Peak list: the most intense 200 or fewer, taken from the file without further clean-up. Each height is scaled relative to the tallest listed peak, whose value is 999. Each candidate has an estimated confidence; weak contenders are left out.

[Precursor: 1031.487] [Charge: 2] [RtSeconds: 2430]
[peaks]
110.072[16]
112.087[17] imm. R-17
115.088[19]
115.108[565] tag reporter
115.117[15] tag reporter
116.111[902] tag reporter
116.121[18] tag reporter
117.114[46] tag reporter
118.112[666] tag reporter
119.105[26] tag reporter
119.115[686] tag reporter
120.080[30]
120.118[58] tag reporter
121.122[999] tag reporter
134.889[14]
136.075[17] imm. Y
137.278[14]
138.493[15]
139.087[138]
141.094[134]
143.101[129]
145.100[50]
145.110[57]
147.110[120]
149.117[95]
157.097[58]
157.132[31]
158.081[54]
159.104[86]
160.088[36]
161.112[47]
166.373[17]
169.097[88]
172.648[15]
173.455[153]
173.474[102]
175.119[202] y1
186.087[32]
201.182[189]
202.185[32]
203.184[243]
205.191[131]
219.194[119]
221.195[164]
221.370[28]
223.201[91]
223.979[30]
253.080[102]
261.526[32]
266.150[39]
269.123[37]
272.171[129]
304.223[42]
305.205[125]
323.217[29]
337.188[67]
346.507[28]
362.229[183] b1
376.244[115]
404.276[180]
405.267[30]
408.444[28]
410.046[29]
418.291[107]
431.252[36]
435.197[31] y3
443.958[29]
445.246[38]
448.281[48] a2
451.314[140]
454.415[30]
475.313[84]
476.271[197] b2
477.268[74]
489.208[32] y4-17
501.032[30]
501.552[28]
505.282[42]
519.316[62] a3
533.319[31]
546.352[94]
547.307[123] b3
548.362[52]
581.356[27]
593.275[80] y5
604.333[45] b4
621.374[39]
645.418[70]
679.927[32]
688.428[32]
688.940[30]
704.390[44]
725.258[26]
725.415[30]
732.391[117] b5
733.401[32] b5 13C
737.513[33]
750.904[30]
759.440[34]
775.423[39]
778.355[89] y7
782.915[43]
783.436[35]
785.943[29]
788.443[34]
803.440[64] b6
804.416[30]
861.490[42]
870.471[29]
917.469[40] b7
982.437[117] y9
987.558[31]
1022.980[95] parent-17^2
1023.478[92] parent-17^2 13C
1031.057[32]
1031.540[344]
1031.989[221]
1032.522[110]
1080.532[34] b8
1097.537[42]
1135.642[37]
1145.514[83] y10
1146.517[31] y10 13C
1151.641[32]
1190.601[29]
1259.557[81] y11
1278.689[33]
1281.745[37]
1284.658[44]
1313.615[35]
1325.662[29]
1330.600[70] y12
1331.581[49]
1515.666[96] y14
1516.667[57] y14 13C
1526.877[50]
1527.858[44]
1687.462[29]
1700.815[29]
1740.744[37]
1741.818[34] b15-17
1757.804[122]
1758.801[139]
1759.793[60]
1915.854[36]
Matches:
1. (+304.21)-GNAGQANYGFANSAMER - 0.99
Theoretical neutral mass: 2060.9641 Da
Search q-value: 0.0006

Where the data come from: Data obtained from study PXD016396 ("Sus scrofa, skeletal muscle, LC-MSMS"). Sample species: Sus scrofa domesticus. The enzyme used for digestion was trypsin. Instrument: Orbitrap Fusion; fragmentation: HCD.